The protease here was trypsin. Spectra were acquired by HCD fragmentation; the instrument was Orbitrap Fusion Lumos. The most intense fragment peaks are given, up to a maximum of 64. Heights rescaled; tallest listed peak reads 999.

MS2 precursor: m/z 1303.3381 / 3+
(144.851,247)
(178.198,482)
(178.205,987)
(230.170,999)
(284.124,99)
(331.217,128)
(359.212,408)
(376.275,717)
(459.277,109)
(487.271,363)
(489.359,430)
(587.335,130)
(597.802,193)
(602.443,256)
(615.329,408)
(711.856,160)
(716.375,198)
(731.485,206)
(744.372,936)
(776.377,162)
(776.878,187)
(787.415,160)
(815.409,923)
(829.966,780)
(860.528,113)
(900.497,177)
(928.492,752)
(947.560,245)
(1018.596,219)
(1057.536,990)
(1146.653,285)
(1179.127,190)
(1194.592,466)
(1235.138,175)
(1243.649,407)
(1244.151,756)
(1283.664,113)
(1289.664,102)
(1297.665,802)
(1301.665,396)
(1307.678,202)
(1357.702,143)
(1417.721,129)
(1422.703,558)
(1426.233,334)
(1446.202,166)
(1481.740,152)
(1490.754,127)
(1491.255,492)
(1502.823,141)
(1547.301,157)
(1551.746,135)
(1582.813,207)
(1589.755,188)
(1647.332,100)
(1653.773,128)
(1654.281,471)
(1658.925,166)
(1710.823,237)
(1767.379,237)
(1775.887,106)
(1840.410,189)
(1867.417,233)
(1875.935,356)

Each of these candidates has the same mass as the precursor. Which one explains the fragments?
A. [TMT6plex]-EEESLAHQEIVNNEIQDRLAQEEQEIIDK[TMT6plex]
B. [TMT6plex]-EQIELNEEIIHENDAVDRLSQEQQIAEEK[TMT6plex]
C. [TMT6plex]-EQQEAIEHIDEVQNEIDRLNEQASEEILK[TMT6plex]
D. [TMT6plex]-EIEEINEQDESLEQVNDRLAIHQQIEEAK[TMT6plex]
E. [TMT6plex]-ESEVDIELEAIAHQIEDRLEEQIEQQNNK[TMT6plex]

Option C, [TMT6plex]-EQQEAIEHIDEVQNEIDRLNEQASEEILK[TMT6plex].

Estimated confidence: almost certain, 99%
Assigned peaks:
intact tag	230.170
b7	1057.536
b4	744.372
b5	815.409
prec-NH3 3+	1297.665
y12 2+	829.966
y19 2+ iso1	1244.151
b6	928.492
y1	376.275
b10	1422.703
b26 2+ iso1	1654.281
b8	1194.592
y2	489.359
b1	359.212
b3	615.329
y19 2+	1243.649
b2	487.271
y22 2+	1426.233
y8	1146.653
y3	602.443
y6	947.560
y7	1018.596
y25 2+	1582.813
y4	731.485
b9	1307.678
a4	716.375
b8 2+	597.802
y18 2+	1179.127
b11 2+ iso1	776.878
a6	900.497
y19-NH3 2+	1235.138
y12	1658.925
b11 2+	776.377
a5	787.415
b10 2+	711.856
y24 2+	1547.301
y23-H2O 2+	1481.740
y21 2+	1357.702
y11	1502.823
b11	1551.746
a3	587.335
y22-NH3 2+	1417.721
a1	331.217
b26 2+	1653.773
y23 2+	1490.754
y5	860.528
a2	459.277
b9-H2O	1289.664
y26 2+	1647.332